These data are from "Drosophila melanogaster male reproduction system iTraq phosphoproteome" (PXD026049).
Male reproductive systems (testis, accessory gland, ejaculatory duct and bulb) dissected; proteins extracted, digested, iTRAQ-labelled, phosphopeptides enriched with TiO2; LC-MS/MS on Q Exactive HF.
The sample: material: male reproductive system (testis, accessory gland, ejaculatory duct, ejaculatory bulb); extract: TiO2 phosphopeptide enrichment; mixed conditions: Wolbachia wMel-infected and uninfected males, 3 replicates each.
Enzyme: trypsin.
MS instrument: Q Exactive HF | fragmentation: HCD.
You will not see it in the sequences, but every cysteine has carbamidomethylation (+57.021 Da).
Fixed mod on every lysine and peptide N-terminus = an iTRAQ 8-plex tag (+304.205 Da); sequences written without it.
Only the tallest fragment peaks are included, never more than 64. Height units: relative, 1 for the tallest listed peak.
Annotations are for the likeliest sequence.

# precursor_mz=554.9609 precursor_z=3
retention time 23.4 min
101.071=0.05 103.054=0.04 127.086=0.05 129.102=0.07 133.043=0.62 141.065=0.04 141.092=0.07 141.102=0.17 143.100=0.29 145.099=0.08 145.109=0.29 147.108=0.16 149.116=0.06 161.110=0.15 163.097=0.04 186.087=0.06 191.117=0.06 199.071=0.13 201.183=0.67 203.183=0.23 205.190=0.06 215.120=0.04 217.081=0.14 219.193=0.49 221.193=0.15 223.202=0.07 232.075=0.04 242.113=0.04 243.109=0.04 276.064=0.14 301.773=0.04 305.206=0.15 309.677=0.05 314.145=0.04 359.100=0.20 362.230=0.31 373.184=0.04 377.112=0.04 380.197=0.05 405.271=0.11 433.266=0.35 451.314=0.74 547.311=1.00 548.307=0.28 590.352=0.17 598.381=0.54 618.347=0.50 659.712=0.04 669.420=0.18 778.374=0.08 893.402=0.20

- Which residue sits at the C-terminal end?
  Lysine, symbol K.

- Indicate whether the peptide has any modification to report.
  The answer is no.

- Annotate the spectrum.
  y1 +K	451.314
y2 +F	598.381
y3 +A	669.420
b1 +G	362.230
b2 +A	433.266
b3 +N	547.311
b4 +A	618.347
b5 +C	778.374
b6 +D	893.402
a2	405.271
a4	590.352
int(AN)	186.087
int(DT-H2O)	199.071
int(DT)	217.081
int(AC)	232.075
int(CD)	276.064
Imm-C(cam)	133.043

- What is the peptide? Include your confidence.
  GANACDTAFK
Confidence in the match: 99%

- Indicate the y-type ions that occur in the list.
  y1, y2 and y3.

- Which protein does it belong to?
  IP01903p (Obp56g, Q4V3H1), residues 124 to 133.